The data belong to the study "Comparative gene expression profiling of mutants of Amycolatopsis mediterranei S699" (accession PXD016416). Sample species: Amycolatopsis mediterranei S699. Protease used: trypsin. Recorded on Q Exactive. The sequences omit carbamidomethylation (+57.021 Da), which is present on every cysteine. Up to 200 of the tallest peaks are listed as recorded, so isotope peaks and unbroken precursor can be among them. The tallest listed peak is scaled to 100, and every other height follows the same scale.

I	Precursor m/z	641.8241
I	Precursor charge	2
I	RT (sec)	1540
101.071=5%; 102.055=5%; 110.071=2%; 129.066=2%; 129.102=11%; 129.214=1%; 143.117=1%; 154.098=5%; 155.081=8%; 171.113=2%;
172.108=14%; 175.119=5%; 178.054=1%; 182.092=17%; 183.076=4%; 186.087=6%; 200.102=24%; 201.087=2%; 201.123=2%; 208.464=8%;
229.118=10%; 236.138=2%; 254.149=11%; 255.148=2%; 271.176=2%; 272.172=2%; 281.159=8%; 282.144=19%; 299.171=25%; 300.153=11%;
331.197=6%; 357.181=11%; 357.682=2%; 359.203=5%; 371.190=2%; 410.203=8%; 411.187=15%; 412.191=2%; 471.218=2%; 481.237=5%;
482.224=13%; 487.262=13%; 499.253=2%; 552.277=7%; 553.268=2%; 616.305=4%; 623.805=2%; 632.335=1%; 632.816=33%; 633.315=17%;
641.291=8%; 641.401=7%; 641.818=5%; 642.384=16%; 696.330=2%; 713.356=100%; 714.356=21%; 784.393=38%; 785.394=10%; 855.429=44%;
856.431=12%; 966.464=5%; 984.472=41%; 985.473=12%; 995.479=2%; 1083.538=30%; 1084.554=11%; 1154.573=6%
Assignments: 175.119 (y1); 272.172 (y2); 359.203 (y3); 487.262 (y5); 616.305 (y6); 713.356 (y7); 357.181 (y7++); 784.393 (y8); 855.429 (y9); 984.472 (y10); 1083.538 (y11); 1154.573 (y12); 200.102 (b2); 299.171 (b3); 499.253 (b5); 255.148 (y2-NH3); 696.330 (y7-NH3); 966.464 (y10-H2O); 182.092 (b2-H2O); 183.076 (b2-NH3); 281.159 (b3-H2O); 282.144 (b3-NH3); 410.203 (b4-H2O); 411.187 (b4-NH3); 481.237 (b5-H2O); 482.224 (b5-NH3); 552.277 (b6-H2O); 101.071 (a1); 172.108 (a2); 271.176 (a3); 632.816 (parent-H2O++); 641.818 (parent++); 129.066 (GA internal); 143.117 (AV-CO internal); 171.113 (AV internal); 201.087 (EA internal); 201.123 (VE-CO internal); 229.118 (VE internal); 300.153 (AVE internal); 371.190 (AVEA internal); 102.055 (E immonium); 357.682 (y7++ iso1); 412.191 (b4-NH3 iso1); 633.315 (parent-H2O++ iso1); 714.356 (y7 iso1); 785.394 (y8 iso1); 856.431 (y9 iso1); 985.473 (y10 iso1)
Potential peptides: {"QAVEAAPEGASPR": "firm, 99%"}
Modifications: none; Formula: C53H87N17O20; Monoisotopic mass: 1281.6313 Da; Share of listed intensity explained: 85%; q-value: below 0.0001; Taxon: Amycolatopsis mediterranei; Precursor neutral mass: 1281.634 Da; Stretches of unproven order: G9-A10